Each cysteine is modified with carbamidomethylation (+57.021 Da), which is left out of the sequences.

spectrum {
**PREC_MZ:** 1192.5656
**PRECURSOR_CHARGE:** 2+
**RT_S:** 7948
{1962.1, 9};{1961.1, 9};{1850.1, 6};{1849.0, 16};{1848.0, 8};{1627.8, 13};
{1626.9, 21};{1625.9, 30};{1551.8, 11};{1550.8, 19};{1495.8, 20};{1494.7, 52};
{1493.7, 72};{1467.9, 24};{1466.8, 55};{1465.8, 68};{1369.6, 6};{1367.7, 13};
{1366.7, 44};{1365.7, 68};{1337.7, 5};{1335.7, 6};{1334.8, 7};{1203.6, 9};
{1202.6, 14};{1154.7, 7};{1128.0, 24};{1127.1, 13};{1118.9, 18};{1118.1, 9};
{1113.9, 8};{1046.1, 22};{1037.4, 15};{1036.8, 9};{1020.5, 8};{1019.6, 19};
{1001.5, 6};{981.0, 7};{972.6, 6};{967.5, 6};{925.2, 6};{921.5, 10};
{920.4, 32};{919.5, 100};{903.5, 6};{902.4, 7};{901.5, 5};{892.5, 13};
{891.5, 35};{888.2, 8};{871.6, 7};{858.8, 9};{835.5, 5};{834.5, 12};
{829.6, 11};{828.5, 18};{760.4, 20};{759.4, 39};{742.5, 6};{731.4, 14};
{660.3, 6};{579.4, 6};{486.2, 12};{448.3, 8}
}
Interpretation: DRVDSSVCPWYQGPSLLEYL
Est. probability: 99%
Other contenders: none found
Modified residues: only the fixed ones
Elemental formula: C107H158N26O34S
Calculated mass: 2383.1154 Da
Precursor mass error: +0.5 ppm
Matched intensity: 73%
Backbone bonds with an ion: 11 of 19
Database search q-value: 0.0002
Protein match: Eukaryotic peptide chain release factor GTP-binding subunit (sup35, O74718)
Taxon: Schizosaccharomyces pombe
Measured neutral mass: 2383.117 Da
Peak identities:
834.5: y7
891.5: y8
1019.6: y9
1465.8: y12
1625.9: y13
486.2: b4
660.3: b6
759.4: b7
919.5: b8
1202.6: b10
1365.7: b11
1493.7: b12
1550.8: b13
1848.0: b16
1961.1: b17
981.0: b17(2+)
1127.1: b19(2+)
1001.5: y9-18
742.5: b7-17
901.5: b8-18
902.4: b8-17
731.4: a7
1337.7: a11
760.4: b7 iso1
835.5: y7 iso1
892.5: y8 iso1
920.4: b8 iso1
1020.5: y9 iso1
1203.6: b10 iso1
1366.7: b11 iso1
1466.8: y12 iso1
1494.7: b12 iso1
1551.8: b13 iso1
1626.9: y13 iso1
1962.1: b17 iso1

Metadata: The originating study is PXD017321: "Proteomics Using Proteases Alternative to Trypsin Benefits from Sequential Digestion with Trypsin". The sample is from Schizosaccharomyces pombe OY26. Sample conditions: strain: oy26; material: whole cell lysate; extract: in-gel digest with AspN. The digest was prepared with Asp-N. Instrument: LTQ Orbitrap Elite; fragmentation: CID. Fragments were measured at unit resolution, so match them within 0.5 m/z.